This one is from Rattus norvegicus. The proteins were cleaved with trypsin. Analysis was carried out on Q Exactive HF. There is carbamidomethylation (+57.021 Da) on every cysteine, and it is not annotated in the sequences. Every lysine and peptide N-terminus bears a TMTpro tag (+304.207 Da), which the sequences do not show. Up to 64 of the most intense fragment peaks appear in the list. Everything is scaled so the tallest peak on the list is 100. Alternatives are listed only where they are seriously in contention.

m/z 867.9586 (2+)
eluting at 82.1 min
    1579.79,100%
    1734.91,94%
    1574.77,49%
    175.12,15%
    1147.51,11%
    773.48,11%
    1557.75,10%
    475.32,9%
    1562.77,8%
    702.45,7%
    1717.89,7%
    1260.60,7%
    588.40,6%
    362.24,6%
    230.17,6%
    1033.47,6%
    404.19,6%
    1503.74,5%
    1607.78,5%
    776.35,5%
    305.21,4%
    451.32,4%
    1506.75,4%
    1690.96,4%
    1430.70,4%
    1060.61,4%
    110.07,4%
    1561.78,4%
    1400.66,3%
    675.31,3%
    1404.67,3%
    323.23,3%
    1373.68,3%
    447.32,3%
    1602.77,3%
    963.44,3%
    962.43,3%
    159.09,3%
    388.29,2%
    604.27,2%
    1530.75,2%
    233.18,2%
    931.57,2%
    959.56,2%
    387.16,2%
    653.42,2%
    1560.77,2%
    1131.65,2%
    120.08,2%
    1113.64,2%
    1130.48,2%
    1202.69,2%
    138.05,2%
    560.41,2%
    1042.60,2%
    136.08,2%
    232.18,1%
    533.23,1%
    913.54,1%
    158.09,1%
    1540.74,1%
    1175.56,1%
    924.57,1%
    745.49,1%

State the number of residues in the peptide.
Residue count: 13.

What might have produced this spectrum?
#1 GLINAWTAAENDR - almost certain, 99%

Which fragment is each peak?
precursor 1734.91
y1 175.12
y10 1147.51
b5 773.48
b2 475.32
b4 702.45
y11 1260.60
b3 588.40
b1 362.24
y9 1033.47
y3 404.19
y7 776.35
cleaved tag 305.21
b7 1060.61
y6 675.31
y12 1373.68
a2 447.32
y8 isotope 963.44
y8 962.43
imm. W 159.09
y5 604.27
a6 931.57
b6 959.56
y3-NH3 387.16
b8 1131.65
b8-H2O 1113.64
y10-NH3 1130.48
b9 1202.69
a3 560.41
b7-H2O 1042.60
y4 533.23
y1-NH3 158.09
a5 745.49

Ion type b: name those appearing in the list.
b1, b2, b3, b4, b5, b6, b7, b8 and b9.

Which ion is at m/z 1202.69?
m/z 1202.69 = b9; the first 9 residues (GLINAWTAA), charge 1+.